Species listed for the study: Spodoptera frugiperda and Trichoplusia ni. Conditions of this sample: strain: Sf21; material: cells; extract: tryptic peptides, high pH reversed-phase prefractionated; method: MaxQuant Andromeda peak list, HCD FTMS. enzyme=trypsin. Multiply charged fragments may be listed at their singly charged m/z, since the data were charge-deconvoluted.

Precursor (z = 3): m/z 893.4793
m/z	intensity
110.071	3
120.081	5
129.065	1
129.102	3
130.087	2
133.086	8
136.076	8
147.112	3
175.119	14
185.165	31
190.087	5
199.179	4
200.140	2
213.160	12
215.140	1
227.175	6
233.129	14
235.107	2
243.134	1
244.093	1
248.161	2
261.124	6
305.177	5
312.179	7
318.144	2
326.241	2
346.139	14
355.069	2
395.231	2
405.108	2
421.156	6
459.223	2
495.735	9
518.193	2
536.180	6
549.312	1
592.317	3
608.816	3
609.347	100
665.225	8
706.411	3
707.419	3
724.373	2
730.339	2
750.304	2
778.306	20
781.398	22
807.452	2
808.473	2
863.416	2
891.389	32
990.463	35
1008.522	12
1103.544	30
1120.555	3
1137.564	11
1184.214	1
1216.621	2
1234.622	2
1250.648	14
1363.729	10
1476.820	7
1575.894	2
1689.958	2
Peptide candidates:
* VLPYC(cam)DEIIVLLLENLGDPSIHR | almost certain, 99%
Mods: carbamidomethylation on C5 | Chemical formula: C121H196N30O36S | Calculated mass: 2677.4149 Da | Mass error: +0.4 ppm | Share of listed intensity explained: 76% | Cleavages seen: 13 of 22 | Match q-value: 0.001 | Order not fixed by the main ion series: V1-L2, P3-I8, N15-L16, P19-I21
Labelled peaks:
ion	m/z
y1	175.119
y2	312.179
y5	609.347
y5(2+)	305.177
y6	724.373
y7	781.398
y9	1008.522
y10	1137.564
y11	1250.648
y12	1363.729
y13	1476.820
y14	1575.894
b2	213.160
b8	990.463
b9	1103.544
y5-NH3	592.317
a2	185.165
internal II-CO	199.179
internal EI-CO	215.140
internal II	227.175
internal PY-CO	233.129
internal EI	243.134
internal EN	244.093
internal PY	261.124
internal C(cam)DE	405.108
internal PYC(cam)	421.156
internal C(cam)DEI	518.193
internal PYC(cam)D	536.180
internal PYC(cam)DE	665.225
internal PYC(cam)DEI	778.306
immonium H	110.071
immonium Y	136.076